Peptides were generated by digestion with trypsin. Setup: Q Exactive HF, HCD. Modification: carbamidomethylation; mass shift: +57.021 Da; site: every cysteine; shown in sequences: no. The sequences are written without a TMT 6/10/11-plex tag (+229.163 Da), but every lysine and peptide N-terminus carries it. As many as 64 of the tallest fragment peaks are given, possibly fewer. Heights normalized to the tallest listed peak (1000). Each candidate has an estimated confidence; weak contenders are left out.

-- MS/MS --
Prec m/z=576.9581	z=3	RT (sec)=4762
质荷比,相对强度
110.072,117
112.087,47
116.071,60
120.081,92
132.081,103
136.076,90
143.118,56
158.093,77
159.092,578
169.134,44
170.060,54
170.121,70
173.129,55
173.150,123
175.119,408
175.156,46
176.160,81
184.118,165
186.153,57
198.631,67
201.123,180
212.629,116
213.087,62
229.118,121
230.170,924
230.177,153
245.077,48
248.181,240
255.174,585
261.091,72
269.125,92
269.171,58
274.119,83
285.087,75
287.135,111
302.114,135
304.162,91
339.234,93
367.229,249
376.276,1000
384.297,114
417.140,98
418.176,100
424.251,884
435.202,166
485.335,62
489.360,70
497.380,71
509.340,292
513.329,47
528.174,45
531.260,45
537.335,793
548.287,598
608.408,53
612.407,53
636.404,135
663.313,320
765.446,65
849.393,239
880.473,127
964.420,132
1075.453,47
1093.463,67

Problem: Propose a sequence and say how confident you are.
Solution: HGIVEDWDLMER
Estimated probability: 99%
Lower-ranked matches: none

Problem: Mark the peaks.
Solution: 175.119 = y1, 304.162 = y2, 435.202 = y3, 548.287 = y4, 663.313 = y5, 849.393 = y6, 964.420 = y7, 1093.463 = y8, 367.229 = b1, 184.118 = b1++, 424.251 = b2, 212.629 = b2++, 537.335 = b3, 269.171 = b3++, 636.404 = b4, 765.446 = b5, 880.473 = b6, 158.093 = y1-NH3, 287.135 = y2-NH3, 418.176 = y3-NH3, 531.260 = y4-NH3, 1075.453 = y8-H2O, 339.234 = a1, 509.340 = a3, 608.408 = a4, 201.123 = int(VE-CO), 229.118 = int(VE), 245.077 = int(ED), 261.091 = int(ME), 274.119 = int(DW-CO), 302.114 = int(DW), 417.140 = int(DWD), 110.072 = H immonium, 112.087 = R-NH3 immonium, 159.092 = W immonium, 230.170 = whole tag

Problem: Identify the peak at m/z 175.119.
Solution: At m/z 175.119 the ion is y1, which denotes the last residue (R), charge 1+.

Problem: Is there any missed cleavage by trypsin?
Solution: It has none.